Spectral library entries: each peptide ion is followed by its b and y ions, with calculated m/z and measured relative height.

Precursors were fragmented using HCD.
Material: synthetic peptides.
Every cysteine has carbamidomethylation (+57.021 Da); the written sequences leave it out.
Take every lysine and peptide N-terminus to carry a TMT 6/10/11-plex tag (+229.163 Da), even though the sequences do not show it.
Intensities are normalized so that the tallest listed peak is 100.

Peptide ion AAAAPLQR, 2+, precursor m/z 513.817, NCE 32
175.119 10 y1
301.207 3 b1
372.244 2 b2
443.282 4 b3
513.314 14 y4
514.319 100 b4
584.352 1 y5
655.389 2 y6
724.456 7 b6
726.426 6 y7
852.514 4 b7

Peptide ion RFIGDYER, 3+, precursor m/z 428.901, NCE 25
175.119 66 y1
193.639 6 b1 2+
234.116 1 y3 2+
267.173 4 b2 2+
291.630 2 y4 2+
304.162 3 y2
320.140 2 y5 2+
323.716 2 b3 2+
352.226 3 b4 2+
409.740 83 b5 2+
467.225 34 y3
491.271 21 b6 2+
533.340 1 b2
555.793 100 b7 2+
582.252 8 y4
639.273 36 y5
752.357 5 y6
818.472 2 b5
899.426 3 y7
981.536 2 b6

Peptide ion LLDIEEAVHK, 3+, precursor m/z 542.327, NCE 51
257.171 15 y2 2+
343.254 23 b1
376.276 42 y1
456.338 13 b2
513.335 18 y2
571.365 100 b3
612.403 2 y3
683.440 3 y4
684.449 17 b4
813.492 18 b5
942.535 7 b6